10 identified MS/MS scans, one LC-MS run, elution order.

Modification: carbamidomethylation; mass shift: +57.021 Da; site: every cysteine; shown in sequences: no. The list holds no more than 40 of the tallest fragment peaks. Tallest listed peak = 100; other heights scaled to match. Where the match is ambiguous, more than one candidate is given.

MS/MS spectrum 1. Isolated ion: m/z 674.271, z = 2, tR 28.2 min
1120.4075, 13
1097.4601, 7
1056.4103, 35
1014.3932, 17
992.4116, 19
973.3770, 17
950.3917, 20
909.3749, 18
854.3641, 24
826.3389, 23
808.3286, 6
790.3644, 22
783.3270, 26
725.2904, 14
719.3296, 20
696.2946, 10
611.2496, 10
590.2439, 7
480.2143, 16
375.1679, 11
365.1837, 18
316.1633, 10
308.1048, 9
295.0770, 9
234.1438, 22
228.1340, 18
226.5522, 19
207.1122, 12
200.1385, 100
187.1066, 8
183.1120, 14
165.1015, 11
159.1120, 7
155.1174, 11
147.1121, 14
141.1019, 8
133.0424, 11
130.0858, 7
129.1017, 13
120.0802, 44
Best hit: NIM[+15.9949]M[+15.9949]TNMDMSK (confidence 99%)
Identified fragments:
1120.4075, 13 [y9]
1097.4601, 7 [?]
1056.4103, 35 [y9-CH4SO]
1014.3932, 17 [?]
992.4116, 19 [?]
973.3770, 17 [y8]
950.3917, 20 [?]
909.3749, 18 [y8-CH4SO]
854.3641, 24 [?]
826.3389, 23 [y7]
808.3286, 6 [y7-H2O]
790.3644, 22 [?]
783.3270, 26 [?]
725.2904, 14 [y6]
719.3296, 20 [?]
696.2946, 10 [?]
611.2496, 10 [y5]
590.2439, 7 [?]
480.2143, 16 [y4]
375.1679, 11 [b3]
365.1837, 18 [y3]
316.1633, 10 [?]
308.1048, 9 [?]
295.0770, 9 [M[+15.9949]M[+15.9949] internal]
234.1438, 22 [y2]
228.1340, 18 [b2]
226.5522, 19 [?]
207.1122, 12 [?]
200.1385, 100 [a2]
187.1066, 8 [?]
183.1120, 14 [?]
165.1015, 11 [?]
159.1120, 7 [?]
155.1174, 11 [?]
147.1121, 14 [y1]
141.1019, 8 [?]
133.0424, 11 [?]
130.0858, 7 [y1-NH3]
129.1017, 13 [y1-H2O]
120.0802, 44 [?]
Probably co-isolated: VSFCASSESAM[+15.9949]R, 2+, precursor 674.29. Ions: b2 187.1066, y6 696.2946, y7 783.3270, y8 854.3641, y9 1014.3932

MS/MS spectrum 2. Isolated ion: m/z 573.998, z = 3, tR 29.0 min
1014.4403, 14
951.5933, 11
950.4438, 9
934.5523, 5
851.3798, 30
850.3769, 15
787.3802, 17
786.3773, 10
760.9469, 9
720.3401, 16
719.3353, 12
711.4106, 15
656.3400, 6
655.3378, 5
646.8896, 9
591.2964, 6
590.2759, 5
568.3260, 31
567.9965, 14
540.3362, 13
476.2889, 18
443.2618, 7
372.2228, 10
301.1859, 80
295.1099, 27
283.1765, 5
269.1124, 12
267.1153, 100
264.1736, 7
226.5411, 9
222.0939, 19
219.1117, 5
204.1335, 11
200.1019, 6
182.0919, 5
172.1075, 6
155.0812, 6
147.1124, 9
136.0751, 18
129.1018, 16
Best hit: QAVENVKPVVEVRPR (confidence 90%)
Identified fragments:
1014.4403, 14 [?]
951.5933, 11 [?]
950.4438, 9 [?]
934.5523, 5 [y8-NH3]
851.3798, 30 [?]
850.3769, 15 [?]
787.3802, 17 [?]
786.3773, 10 [?]
760.9469, 9 [y13++]
720.3401, 16 [?]
719.3353, 12 [?]
711.4106, 15 [y12++]
656.3400, 6 [?]
655.3378, 5 [?]
646.8896, 9 [y11++]
591.2964, 6 [?]
590.2759, 5 [?]
568.3260, 31 [precursor-NH3+++]
567.9965, 14 [precursor-H2O+++]
540.3362, 13 [y9++]
476.2889, 18 [y8++]
443.2618, 7 [?]
372.2228, 10 [?]
301.1859, 80 [?]
295.1099, 27 [?]
283.1765, 5 [?]
269.1124, 12 [?]
267.1153, 100 [?]
264.1736, 7 [y4++]
226.5411, 9 [?]
222.0939, 19 [?]
219.1117, 5 [?]
204.1335, 11 [?]
200.1019, 6 [b2]
182.0919, 5 [b2-H2O]
172.1075, 6 [a2]
155.0812, 6 [?]
147.1124, 9 [?]
136.0751, 18 [?]
129.1018, 16 [?]
Probably co-isolated: MYMEM[+15.9949]AAPGK, 2+, precursor 572.74. Ions: y1 147.1124, y2 204.1335, b2 295.1099, y3 301.1859, y4 372.2228, y5 443.2618, y7 719.3353, y8 850.3769

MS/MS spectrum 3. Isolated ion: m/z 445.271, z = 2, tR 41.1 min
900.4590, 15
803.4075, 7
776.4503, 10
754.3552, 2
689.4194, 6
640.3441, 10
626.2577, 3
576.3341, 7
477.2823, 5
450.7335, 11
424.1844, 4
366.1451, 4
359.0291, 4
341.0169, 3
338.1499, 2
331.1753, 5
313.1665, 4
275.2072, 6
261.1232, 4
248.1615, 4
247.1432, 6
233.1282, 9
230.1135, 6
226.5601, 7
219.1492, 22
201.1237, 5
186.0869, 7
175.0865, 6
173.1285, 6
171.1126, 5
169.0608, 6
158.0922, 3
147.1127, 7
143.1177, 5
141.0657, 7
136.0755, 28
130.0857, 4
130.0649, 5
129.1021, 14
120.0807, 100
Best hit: ISISAGITK (confidence 90%)
Identified fragments:
900.4590, 15 [?]
803.4075, 7 [?]
776.4503, 10 [y8]
754.3552, 2 [?]
689.4194, 6 [y7]
640.3441, 10 [?]
626.2577, 3 [?]
576.3341, 7 [y6]
477.2823, 5 [?]
450.7335, 11 [?]
424.1844, 4 [?]
366.1451, 4 [?]
359.0291, 4 [?]
341.0169, 3 [?]
338.1499, 2 [?]
331.1753, 5 [?]
313.1665, 4 [?]
275.2072, 6 [?]
261.1232, 4 [?]
248.1615, 4 [y2]
247.1432, 6 [?]
233.1282, 9 [?]
230.1135, 6 [?]
226.5601, 7 [?]
219.1492, 22 [?]
201.1237, 5 [b2]
186.0869, 7 [?]
175.0865, 6 [?]
173.1285, 6 [a2]
171.1126, 5 [?]
169.0608, 6 [?]
158.0922, 3 [?]
147.1127, 7 [y1]
143.1177, 5 [?]
141.0657, 7 [?]
136.0755, 28 [?]
130.0857, 4 [y1-NH3]
130.0649, 5 [?]
129.1021, 14 [y1-H2O]
120.0807, 100 [?]

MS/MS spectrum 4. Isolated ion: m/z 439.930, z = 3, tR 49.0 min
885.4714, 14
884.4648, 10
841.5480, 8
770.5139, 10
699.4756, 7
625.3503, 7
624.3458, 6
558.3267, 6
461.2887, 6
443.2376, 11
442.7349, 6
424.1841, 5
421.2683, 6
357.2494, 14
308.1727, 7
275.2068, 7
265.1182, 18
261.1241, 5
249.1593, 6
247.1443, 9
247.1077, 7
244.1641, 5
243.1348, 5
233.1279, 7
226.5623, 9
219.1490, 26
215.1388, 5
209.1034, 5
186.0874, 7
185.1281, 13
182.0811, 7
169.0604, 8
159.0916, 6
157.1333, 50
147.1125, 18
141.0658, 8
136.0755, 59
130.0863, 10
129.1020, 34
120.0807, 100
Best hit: ALEYAATKLPIK (confidence 99%)
Identified fragments:
885.4714, 14 [?]
884.4648, 10 [?]
841.5480, 8 [y8]
770.5139, 10 [y7]
699.4756, 7 [y6]
625.3503, 7 [?]
624.3458, 6 [?]
558.3267, 6 [y10-H2O++]
461.2887, 6 [?]
443.2376, 11 [?]
442.7349, 6 [?]
424.1841, 5 [?]
421.2683, 6 [?]
357.2494, 14 [y3]
308.1727, 7 [?]
275.2068, 7 [?]
265.1182, 18 [?]
261.1241, 5 [?]
249.1593, 6 [?]
247.1443, 9 [?]
247.1077, 7 [?]
244.1641, 5 [?]
243.1348, 5 [?]
233.1279, 7 [?]
226.5623, 9 [?]
219.1490, 26 [?]
215.1388, 5 [?]
209.1034, 5 [?]
186.0874, 7 [?]
185.1281, 13 [b2]
182.0811, 7 [?]
169.0604, 8 [?]
159.0916, 6 [?]
157.1333, 50 [a2]
147.1125, 18 [y1]
141.0658, 8 [?]
136.0755, 59 [imm(Y)]
130.0863, 10 [y1-NH3]
129.1020, 34 [y1-H2O]
120.0807, 100 [?]

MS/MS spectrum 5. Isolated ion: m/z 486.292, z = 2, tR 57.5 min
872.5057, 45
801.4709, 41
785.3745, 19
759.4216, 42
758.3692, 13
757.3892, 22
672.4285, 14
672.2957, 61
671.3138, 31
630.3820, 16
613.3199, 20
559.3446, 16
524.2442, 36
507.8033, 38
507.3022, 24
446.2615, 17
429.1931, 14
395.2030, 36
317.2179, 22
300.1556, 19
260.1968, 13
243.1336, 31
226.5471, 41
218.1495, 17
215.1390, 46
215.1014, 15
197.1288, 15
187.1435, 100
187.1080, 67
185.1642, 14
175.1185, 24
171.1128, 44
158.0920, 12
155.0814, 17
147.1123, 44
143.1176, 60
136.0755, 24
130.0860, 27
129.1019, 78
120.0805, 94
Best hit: VAELIEGLK (confidence 99%)
Identified fragments:
872.5057, 45 [y8]
801.4709, 41 [y7]
785.3745, 19 [?]
759.4216, 42 [?]
758.3692, 13 [?]
757.3892, 22 [?]
672.4285, 14 [y6]
672.2957, 61 [?]
671.3138, 31 [?]
630.3820, 16 [?]
613.3199, 20 [?]
559.3446, 16 [y5]
524.2442, 36 [?]
507.8033, 38 [?]
507.3022, 24 [?]
446.2615, 17 [y4]
429.1931, 14 [?]
395.2030, 36 [?]
317.2179, 22 [y3]
300.1556, 19 [b3]
260.1968, 13 [y2]
243.1336, 31 [?]
226.5471, 41 [?]
218.1495, 17 [?]
215.1390, 46 [?]
215.1014, 15 [?]
197.1288, 15 [?]
187.1435, 100 [?]
187.1080, 67 [?]
185.1642, 14 [?]
175.1185, 24 [?]
171.1128, 44 [b2]
158.0920, 12 [?]
155.0814, 17 [?]
147.1123, 44 [y1]
143.1176, 60 [a2]
136.0755, 24 [?]
130.0860, 27 [y1-NH3]
129.1019, 78 [y1-H2O]
120.0805, 94 [?]

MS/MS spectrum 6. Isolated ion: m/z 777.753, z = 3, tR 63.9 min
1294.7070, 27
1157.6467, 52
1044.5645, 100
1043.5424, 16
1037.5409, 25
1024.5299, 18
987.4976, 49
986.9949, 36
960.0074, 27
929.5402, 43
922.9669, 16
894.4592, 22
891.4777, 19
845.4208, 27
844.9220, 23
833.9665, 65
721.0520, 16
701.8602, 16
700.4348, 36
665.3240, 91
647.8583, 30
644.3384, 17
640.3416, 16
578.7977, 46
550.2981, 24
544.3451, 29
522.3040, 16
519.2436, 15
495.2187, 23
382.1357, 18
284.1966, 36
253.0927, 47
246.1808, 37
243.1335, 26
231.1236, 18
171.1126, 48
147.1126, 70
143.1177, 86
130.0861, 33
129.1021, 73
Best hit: GILEHDPFKHIDTQGVGQLVK (confidence 99%)
Identified fragments:
1294.7070, 27 [y12]
1157.6467, 52 [y11]
1044.5645, 100 [y10]
1043.5424, 16 [b19++]
1037.5409, 25 [b9]
1024.5299, 18 [y18++]
987.4976, 49 [b18++ 13C]
986.9949, 36 [b18++]
960.0074, 27 [y17++]
929.5402, 43 [y9]
922.9669, 16 [b17++]
894.4592, 22 [b16++]
891.4777, 19 [y16++]
845.4208, 27 [b15++ 13C]
844.9220, 23 [b15++]
833.9665, 65 [y15++]
721.0520, 16 [y19+++]
701.8602, 16 [b12++]
700.4348, 36 [y7]
665.3240, 91 [b6]
647.8583, 30 [y12++]
644.3384, 17 [b11++]
640.3416, 16 [?]
578.7977, 46 [b10-H2O++]
550.2981, 24 [b5]
544.3451, 29 [y5]
522.3040, 16 [a5]
519.2436, 15 [?]
495.2187, 23 [LEHD internal]
382.1357, 18 [EHD internal]
284.1966, 36 [b3]
253.0927, 47 [HD internal]
246.1808, 37 [y2]
243.1335, 26 [LE internal]
231.1236, 18 [?]
171.1126, 48 [b2]
147.1126, 70 [y1]
143.1177, 86 [a2]
130.0861, 33 [y1-NH3]
129.1021, 73 [y1-H2O]

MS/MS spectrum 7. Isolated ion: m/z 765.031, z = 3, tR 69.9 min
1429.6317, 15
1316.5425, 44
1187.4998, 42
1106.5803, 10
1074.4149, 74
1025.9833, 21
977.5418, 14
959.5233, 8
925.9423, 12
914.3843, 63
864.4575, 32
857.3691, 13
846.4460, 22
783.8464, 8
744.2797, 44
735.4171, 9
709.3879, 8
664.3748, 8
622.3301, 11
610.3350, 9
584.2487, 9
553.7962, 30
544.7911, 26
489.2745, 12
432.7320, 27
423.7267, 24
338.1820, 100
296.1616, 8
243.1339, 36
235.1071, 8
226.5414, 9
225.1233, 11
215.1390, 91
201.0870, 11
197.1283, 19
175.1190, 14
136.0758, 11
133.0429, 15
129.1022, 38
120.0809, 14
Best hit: ELAEKGVHIEICGICMDYR (confidence 99%)
Identified fragments:
1429.6317, 15 [y11]
1316.5425, 44 [y10]
1187.4998, 42 [y9]
1106.5803, 10 [b10]
1074.4149, 74 [y8]
1025.9833, 21 [y17++]
977.5418, 14 [b9]
959.5233, 8 [b9-H2O]
925.9423, 12 [y15++]
914.3843, 63 [y7]
864.4575, 32 [b8]
857.3691, 13 [y6]
846.4460, 22 [b8-H2O]
783.8464, 8 [y12++]
744.2797, 44 [y5]
735.4171, 9 [?]
709.3879, 8 [b7-H2O]
664.3748, 8 [?]
622.3301, 11 [?]
610.3350, 9 [b11++]
584.2487, 9 [y4]
553.7962, 30 [b10++]
544.7911, 26 [b10-H2O++]
489.2745, 12 [b9++]
432.7320, 27 [b8++]
423.7267, 24 [b8-H2O++]
338.1820, 100 [y2]
296.1616, 8 [b3-H2O]
243.1339, 36 [b2]
235.1071, 8 [?]
226.5414, 9 [?]
225.1233, 11 [b2-H2O]
215.1390, 91 [a2]
201.0870, 11 [AE internal]
197.1283, 19 [?]
175.1190, 14 [y1]
136.0758, 11 [imm(Y)]
133.0429, 15 [imm(C(cam))]
129.1022, 38 [?]
120.0809, 14 [?]

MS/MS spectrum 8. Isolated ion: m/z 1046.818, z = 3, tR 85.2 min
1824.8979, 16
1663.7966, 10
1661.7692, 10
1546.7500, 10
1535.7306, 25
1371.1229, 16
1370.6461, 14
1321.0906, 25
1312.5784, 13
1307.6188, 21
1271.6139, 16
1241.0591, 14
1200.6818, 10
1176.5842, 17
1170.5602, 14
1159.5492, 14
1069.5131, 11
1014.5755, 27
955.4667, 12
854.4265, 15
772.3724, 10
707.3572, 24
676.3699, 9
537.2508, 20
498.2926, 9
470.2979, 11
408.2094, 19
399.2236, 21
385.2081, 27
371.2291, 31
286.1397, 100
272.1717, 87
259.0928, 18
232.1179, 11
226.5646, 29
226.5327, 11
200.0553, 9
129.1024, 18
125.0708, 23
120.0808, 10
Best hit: IGDLVCGSVFYEHDFQTTNTFGIESSSK (confidence 99%)
Identified fragments:
1824.8979, 16 [?]
1663.7966, 10 [?]
1661.7692, 10 [y15]
1546.7500, 10 [y14]
1535.7306, 25 [?]
1371.1229, 16 [?]
1370.6461, 14 [?]
1321.0906, 25 [y23++]
1312.5784, 13 [y23-NH3++]
1307.6188, 21 [?]
1271.6139, 16 [y12]
1241.0591, 14 [y22++]
1200.6818, 10 [?]
1176.5842, 17 [?]
1170.5602, 14 [y11]
1159.5492, 14 [?]
1069.5131, 11 [y10]
1014.5755, 27 [?]
955.4667, 12 [y9]
854.4265, 15 [y8]
772.3724, 10 [?]
707.3572, 24 [y7]
676.3699, 9 [?]
537.2508, 20 [y5]
498.2926, 9 [b5]
470.2979, 11 [a5]
408.2094, 19 [y4]
399.2236, 21 [b4]
385.2081, 27 [GDLV internal]
371.2291, 31 [a4]
286.1397, 100 [b3]
272.1717, 87 [?]
259.0928, 18 [?]
232.1179, 11 [?]
226.5646, 29 [?]
226.5327, 11 [?]
200.0553, 9 [?]
129.1024, 18 [y1-H2O]
125.0708, 23 [?]
120.0808, 10 [imm(F)]

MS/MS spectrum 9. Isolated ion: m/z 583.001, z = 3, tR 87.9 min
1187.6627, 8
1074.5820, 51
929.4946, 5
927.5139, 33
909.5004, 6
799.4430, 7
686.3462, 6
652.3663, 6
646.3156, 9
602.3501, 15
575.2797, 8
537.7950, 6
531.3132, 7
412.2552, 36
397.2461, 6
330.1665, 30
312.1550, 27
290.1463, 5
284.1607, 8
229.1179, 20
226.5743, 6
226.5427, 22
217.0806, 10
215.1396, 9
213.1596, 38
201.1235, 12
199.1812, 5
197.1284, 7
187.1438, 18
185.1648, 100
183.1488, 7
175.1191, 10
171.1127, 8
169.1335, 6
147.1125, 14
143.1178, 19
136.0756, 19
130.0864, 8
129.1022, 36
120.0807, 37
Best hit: LVIDTLFETIAAALEK (confidence 90%)
Identified fragments:
1187.6627, 8 [y11-H2O]
1074.5820, 51 [y10-H2O]
929.4946, 5 [?]
927.5139, 33 [y9-H2O]
909.5004, 6 [?]
799.4430, 7 [y8-NH3]
686.3462, 6 [?]
652.3663, 6 [?]
646.3156, 9 [?]
602.3501, 15 [y6]
575.2797, 8 [?]
537.7950, 6 [y10-H2O++]
531.3132, 7 [y5]
412.2552, 36 [?]
397.2461, 6 [?]
330.1665, 30 [IDT internal]
312.1550, 27 [IDT-H2O internal]
290.1463, 5 [?]
284.1607, 8 [?]
229.1179, 20 [ID internal]
226.5743, 6 [?]
226.5427, 22 [?]
217.0806, 10 [DT internal]
215.1396, 9 [TL internal]
213.1596, 38 [b2]
201.1235, 12 [ID-CO internal]
199.1812, 5 [?]
197.1284, 7 [TL-H2O internal]
187.1438, 18 [TL-CO internal]
185.1648, 100 [a2]
183.1488, 7 [?]
175.1191, 10 [?]
171.1127, 8 [?]
169.1335, 6 [?]
147.1125, 14 [y1]
143.1178, 19 [?]
136.0756, 19 [?]
130.0864, 8 [y1-NH3]
129.1022, 36 [y1-H2O]
120.0807, 37 [imm(F)]

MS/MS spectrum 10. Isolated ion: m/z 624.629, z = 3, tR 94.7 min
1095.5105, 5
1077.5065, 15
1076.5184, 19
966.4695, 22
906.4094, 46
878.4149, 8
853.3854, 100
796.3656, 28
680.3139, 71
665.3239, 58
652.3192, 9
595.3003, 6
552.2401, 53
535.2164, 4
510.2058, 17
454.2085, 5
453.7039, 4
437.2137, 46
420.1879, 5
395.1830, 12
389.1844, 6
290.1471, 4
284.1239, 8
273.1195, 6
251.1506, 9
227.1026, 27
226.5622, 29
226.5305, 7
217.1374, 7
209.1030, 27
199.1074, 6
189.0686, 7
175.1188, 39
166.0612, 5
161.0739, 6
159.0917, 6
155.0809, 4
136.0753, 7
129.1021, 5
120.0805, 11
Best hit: AHWDLGPELGMLDFDR (confidence 99%)
Identified fragments:
1095.5105, 5 [y9]
1077.5065, 15 [y9-H2O]
1076.5184, 19 [b10]
966.4695, 22 [y8]
906.4094, 46 [b8]
878.4149, 8 [a8]
853.3854, 100 [y7]
796.3656, 28 [y6]
680.3139, 71 [b6]
665.3239, 58 [y5]
652.3192, 9 [a6]
595.3003, 6 [?]
552.2401, 53 [y4]
535.2164, 4 [y4-NH3]
510.2058, 17 [b4]
454.2085, 5 [?]
453.7039, 4 [b8++]
437.2137, 46 [y3]
420.1879, 5 [y3-NH3]
395.1830, 12 [b3]
389.1844, 6 [b7++]
290.1471, 4 [y2]
284.1239, 8 [GPE internal]
273.1195, 6 [y2-NH3]
251.1506, 9 [?]
227.1026, 27 [PE internal]
226.5622, 29 [?]
226.5305, 7 [?]
217.1374, 7 [?]
209.1030, 27 [b2]
199.1074, 6 [PE-CO internal]
189.0686, 7 [GM internal]
175.1188, 39 [y1]
166.0612, 5 [?]
161.0739, 6 [GM-CO internal]
159.0917, 6 [imm(W)]
155.0809, 4 [GP internal]
136.0753, 7 [?]
129.1021, 5 [?]
120.0805, 11 [imm(F)]

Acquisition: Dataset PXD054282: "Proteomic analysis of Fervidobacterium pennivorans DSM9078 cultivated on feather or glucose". Organism of origin: Fervidobacterium pennivorans DSM 9078. Experimental condition: strain: DSM 9078; genome: CP003260. Proteins were proteolysed with trypsin. Spectra were acquired on Orbitrap Exploris 480.